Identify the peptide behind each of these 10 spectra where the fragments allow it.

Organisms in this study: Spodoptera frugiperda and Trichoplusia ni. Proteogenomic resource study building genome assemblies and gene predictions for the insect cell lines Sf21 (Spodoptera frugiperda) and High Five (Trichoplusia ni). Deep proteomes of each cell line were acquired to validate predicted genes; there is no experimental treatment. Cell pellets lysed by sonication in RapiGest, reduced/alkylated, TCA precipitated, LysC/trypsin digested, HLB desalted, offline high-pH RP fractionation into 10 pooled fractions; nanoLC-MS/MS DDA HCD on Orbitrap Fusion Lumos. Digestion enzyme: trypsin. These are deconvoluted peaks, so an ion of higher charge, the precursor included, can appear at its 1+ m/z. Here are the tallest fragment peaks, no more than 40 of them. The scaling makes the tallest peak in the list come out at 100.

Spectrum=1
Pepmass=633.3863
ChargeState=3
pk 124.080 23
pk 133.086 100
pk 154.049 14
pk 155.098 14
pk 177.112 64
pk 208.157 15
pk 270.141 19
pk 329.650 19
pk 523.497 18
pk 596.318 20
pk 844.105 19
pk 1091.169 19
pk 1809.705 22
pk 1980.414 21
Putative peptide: MTHLLQKLFWKVLLK [35%]
Ion assignments: b5 (596.318)

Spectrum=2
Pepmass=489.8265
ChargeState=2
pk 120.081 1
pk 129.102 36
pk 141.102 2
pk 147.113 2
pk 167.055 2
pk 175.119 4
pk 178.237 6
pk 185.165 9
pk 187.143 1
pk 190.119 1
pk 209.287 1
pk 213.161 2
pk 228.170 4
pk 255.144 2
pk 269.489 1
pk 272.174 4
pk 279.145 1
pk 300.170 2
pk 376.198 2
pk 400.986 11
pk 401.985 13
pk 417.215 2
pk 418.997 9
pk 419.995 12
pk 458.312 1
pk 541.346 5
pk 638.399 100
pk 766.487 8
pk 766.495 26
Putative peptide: LVKPGLVPR [90%]
Theoretical neutral mass: 977.6386 Da
Ion assignments: y1 (175.119); a2 (185.165); b2 (213.161); int. VK (228.170); y2-NH3 (255.144); y2 (272.174); y5 (541.346); y6 (638.399); y7 (766.495)

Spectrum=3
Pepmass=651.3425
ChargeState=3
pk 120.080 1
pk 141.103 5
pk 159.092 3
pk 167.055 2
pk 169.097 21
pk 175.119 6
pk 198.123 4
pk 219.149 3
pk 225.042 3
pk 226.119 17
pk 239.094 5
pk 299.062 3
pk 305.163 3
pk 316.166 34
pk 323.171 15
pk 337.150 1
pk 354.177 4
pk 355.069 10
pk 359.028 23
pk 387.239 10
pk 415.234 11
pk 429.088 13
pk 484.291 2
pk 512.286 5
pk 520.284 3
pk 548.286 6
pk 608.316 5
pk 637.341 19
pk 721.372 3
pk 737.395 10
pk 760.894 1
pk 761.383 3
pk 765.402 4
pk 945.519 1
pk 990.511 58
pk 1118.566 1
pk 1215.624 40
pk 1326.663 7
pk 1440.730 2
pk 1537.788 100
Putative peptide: unknown

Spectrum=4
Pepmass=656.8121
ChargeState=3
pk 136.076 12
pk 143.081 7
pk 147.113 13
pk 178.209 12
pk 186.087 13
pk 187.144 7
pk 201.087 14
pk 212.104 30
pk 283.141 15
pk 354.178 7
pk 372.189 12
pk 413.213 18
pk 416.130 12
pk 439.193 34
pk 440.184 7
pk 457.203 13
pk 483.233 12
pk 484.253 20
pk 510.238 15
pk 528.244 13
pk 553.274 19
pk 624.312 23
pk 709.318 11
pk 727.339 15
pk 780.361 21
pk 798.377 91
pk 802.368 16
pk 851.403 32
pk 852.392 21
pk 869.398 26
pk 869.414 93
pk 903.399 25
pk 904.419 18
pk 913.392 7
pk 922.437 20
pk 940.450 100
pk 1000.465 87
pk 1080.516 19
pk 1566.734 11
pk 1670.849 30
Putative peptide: no confident match

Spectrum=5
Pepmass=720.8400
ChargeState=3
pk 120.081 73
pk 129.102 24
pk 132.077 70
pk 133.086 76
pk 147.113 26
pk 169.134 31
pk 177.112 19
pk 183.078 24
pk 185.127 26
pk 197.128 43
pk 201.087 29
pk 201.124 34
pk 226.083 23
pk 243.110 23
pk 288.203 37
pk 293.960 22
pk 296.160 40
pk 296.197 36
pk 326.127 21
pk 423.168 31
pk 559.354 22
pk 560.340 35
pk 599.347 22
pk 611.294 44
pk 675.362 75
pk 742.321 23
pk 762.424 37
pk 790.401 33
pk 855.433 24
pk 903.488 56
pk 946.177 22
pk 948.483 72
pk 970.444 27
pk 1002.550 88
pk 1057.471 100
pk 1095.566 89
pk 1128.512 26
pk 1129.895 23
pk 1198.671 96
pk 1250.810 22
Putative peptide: no peptide assigned

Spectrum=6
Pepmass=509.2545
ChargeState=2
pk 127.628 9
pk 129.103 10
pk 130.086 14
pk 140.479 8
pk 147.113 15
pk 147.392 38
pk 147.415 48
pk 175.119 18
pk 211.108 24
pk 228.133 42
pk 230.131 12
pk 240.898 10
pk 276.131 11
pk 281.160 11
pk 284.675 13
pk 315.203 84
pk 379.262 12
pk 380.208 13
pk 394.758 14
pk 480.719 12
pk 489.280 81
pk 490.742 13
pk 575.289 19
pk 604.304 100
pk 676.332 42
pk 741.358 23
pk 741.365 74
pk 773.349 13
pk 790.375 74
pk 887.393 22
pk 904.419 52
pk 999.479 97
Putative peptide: LNNTMEPAK [98%]
Theoretical neutral mass: 1016.4961 Da
Ion assignments: y1-H2O (129.103); y1-NH3 (130.086); y1 (147.113); b2-NH3 (211.108); b2 (228.133); y3 (315.203); y5 (575.289); y6 (676.332); y7-NH3 (773.349); y7 (790.375); y8-NH3 (887.393); y8 (904.419)

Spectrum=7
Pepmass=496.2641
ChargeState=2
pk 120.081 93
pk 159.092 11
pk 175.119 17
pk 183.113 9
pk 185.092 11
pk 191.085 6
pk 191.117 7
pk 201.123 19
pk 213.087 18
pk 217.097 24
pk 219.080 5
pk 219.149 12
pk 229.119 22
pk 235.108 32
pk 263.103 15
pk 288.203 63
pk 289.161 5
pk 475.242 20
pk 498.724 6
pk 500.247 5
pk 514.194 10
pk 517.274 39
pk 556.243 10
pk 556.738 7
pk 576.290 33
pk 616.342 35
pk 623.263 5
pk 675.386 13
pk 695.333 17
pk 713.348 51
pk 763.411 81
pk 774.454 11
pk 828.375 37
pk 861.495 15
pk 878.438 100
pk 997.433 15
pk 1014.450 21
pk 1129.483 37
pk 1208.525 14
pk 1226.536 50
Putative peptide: unknown

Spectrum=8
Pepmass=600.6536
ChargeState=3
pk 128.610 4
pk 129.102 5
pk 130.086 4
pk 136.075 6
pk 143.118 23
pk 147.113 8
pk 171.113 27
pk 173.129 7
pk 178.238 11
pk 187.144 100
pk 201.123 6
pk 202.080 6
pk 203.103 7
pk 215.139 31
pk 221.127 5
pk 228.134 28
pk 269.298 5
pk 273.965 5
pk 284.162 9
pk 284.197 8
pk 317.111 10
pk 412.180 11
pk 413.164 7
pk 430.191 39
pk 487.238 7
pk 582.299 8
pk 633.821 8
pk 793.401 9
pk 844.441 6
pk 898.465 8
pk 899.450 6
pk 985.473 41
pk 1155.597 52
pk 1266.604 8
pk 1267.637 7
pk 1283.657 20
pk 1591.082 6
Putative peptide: no reliable match

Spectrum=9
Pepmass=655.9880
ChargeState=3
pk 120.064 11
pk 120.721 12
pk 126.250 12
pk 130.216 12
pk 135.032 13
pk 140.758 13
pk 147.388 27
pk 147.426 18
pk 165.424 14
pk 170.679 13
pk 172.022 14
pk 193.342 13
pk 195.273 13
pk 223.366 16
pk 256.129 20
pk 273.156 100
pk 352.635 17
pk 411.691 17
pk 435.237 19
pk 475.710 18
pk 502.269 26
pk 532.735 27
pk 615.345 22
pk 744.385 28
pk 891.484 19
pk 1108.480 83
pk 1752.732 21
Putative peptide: unidentified

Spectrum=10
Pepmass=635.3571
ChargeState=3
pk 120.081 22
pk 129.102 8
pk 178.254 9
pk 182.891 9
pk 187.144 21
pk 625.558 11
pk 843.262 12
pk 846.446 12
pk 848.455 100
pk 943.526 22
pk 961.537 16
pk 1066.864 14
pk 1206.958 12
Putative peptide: LTKPLNEFITIMENLK [60%]
Ion assignments: imm(F) (120.081); y1-H2O (129.102); a2 (187.144); y7 (848.455); b8 (943.526); y8 (961.537)